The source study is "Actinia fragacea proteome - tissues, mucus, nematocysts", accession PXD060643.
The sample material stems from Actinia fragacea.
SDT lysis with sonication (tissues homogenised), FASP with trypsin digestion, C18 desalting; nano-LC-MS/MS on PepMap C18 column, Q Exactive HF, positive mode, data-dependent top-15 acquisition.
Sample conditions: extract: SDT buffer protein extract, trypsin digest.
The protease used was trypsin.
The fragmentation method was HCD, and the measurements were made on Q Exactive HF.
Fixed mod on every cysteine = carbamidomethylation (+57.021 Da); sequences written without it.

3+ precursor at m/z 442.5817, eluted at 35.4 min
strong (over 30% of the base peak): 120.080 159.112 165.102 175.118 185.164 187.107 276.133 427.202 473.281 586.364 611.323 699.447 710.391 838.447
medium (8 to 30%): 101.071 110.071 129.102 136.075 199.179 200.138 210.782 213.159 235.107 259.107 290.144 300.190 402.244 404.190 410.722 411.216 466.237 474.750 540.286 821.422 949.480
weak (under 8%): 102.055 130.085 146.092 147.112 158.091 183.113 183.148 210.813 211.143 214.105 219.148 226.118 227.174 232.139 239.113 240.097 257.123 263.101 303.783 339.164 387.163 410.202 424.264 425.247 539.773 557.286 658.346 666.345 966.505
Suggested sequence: LVFQQVAIHDR
Confidence: confident
Could also be: none
Formula: C60H96N18O16
Precursor error: -1.4 ppm
Share of listed intensity explained: 55%
Backbone bonds with an ion: 9 of 10
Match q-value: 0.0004
From protein: Carcinoembryonic antigen-related cell adhesion molecule 5-like (LOC116287136, A0A6P8GZP1)
Protein positions: 226-236
Order not shown by the fragments: L1-V2
What each peak is: imm(F) (120.080); a(2)+ (185.164); y(5)+ (611.323); y(7)+ (838.447); y(6)+ (710.391); y(1)+ (175.118); int FQ (276.133); y(3)+ (427.202); b(2)+ (213.159); y(4)+ (540.286); y(8)-H2O++ (474.750); imm(H) (110.071); y(7)-NH3+ (821.422); imm(Q) (101.071); y(7)-H2O++ (410.722); int FQQ (404.190); y(8)-NH3+ (949.480); y(2)+ (290.144); y(7)-NH3++ (411.216); y(8)+ (966.505); y(9)++ (557.286); y(3)++ (214.105); int QQ (257.123); y(1)-NH3+ (158.091)